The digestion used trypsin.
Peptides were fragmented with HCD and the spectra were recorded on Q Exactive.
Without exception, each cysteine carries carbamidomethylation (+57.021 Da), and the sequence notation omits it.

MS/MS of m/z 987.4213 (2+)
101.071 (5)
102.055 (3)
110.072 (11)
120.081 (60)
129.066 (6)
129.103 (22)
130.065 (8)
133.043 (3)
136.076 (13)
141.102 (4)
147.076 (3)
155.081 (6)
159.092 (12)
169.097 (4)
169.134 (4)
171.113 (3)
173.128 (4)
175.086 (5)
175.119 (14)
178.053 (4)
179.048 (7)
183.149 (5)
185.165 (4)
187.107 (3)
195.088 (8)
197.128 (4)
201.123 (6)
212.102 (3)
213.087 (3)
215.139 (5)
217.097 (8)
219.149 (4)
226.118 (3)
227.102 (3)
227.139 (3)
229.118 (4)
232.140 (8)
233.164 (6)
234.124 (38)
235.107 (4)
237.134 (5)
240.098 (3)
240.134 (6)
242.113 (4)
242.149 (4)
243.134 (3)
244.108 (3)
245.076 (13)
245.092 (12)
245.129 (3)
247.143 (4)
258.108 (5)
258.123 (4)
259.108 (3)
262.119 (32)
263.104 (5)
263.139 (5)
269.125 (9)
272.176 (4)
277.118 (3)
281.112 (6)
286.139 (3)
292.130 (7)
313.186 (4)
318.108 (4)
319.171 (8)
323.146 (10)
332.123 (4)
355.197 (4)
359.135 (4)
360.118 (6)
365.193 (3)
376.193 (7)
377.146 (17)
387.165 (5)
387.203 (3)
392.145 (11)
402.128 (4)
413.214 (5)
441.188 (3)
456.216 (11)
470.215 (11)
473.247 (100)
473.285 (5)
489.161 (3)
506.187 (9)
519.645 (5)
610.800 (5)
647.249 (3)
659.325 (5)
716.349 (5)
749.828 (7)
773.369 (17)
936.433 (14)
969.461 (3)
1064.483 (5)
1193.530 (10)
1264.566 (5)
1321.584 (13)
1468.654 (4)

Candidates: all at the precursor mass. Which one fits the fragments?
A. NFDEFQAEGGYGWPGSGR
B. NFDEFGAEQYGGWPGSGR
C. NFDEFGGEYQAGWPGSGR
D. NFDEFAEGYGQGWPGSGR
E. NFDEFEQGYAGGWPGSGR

NFDEFGAEQYGGWPGSGR, candidate B. For the b and y ions, the match counts are 14 for A, 17 for B, 13 for C, 13 for D and 14 for E.

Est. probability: 99%
Peak identities: 175.119 -> y1+, 232.140 -> y2+, 319.171 -> y3+, 376.193 -> y4+, 473.247 -> y5+, 659.325 -> y6+, 716.349 -> y7+, 773.369 -> y8+, 936.433 -> y9+, 1064.483 -> y10+, 1193.530 -> y11+, 1264.566 -> y12+, 1321.584 -> y13+, 1468.654 -> y14+, 262.119 -> b2+, 377.146 -> b3+, 506.187 -> b4+, 456.216 -> y5-NH3+, 244.108 -> b2-H2O+, 245.092 -> b2-NH3+, 359.135 -> b3-H2O+, 360.118 -> b3-NH3+, 489.161 -> b4-NH3+, 234.124 -> a2+, 129.066 -> int(GA), 155.081 -> int(PG), 235.107 -> int(FD-CO), 240.098 -> int(EQ-H2O), 242.113 -> int(PGS), 245.076 -> int(DE), 258.108 -> int(EQ), 259.108 -> int(EF-H2O), 263.104 -> int(FD), 277.118 -> int(EF), 292.130 -> int(QY), 392.145 -> int(FDE), 101.071 -> imm(Q), 102.055 -> imm(E), 120.081 -> imm(F), 136.076 -> imm(Y), 159.092 -> imm(W)